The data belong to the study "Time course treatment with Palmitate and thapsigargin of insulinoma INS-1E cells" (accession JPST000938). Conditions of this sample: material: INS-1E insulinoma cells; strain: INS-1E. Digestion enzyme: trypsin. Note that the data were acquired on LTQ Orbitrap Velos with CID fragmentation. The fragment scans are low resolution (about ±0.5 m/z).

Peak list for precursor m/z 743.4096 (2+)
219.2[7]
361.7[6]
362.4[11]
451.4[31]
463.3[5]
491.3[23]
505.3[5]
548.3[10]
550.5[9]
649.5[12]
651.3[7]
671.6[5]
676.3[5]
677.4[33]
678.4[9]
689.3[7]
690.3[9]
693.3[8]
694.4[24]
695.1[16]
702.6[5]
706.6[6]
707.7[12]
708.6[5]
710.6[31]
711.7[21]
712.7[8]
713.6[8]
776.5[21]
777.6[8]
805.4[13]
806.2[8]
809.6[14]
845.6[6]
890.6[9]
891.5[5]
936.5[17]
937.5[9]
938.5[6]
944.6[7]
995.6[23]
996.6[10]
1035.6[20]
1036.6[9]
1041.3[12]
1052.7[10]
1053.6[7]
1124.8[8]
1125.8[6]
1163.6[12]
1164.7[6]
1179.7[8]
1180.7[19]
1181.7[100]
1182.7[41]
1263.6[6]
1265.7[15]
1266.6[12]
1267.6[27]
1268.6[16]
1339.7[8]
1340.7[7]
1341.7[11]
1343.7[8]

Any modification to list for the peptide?
Yes, as follows: an iTRAQ 8-plex tag on the N-terminus, carbamidomethylation on C6 and an iTRAQ 8-plex tag on K8.

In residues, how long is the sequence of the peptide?
Residues: 8.

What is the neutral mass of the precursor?
Computed: 1484.805 Da. Method: (m/z − 1.00728) × 2.

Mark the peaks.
{"451.4": "y1 +K(itraq8)", "550.5": "y2 +V", "710.6": "y3 +C(cam)", "809.6": "y4 +V", "995.6": "y6 +GE", "1124.8": "y7 +E", "362.4": "b1 +(itraq8)-G", "491.3": "b2 +E", "548.3": "b3 +G", "677.4": "b4 +E", "776.5": "b5 +V", "936.5": "b6 +C(cam)", "1035.6": "b7 +V", "463.3": "a2", "678.4": "b4 isotope", "777.6": "b5 isotope", "937.5": "b6 isotope", "996.6": "y6 isotope", "1036.6": "b7 isotope", "1125.8": "y7 isotope"}

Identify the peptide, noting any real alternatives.
1. (itraq8)-GEGEVC(cam)VK(itraq8), probability 0.99

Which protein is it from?
Long-chain-fatty-acid--CoA ligase 1 (Acsl1, P18163, Rattus norvegicus), residues 505 to 512.

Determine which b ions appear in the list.
b1, b2, b3, b4, b5, b6 and b7.

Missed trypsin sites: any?
Missed cleavages: none.

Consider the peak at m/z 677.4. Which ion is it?
The ion at m/z 677.4 is b4, corresponding to the first 4 residues (GEGE), charge 1+.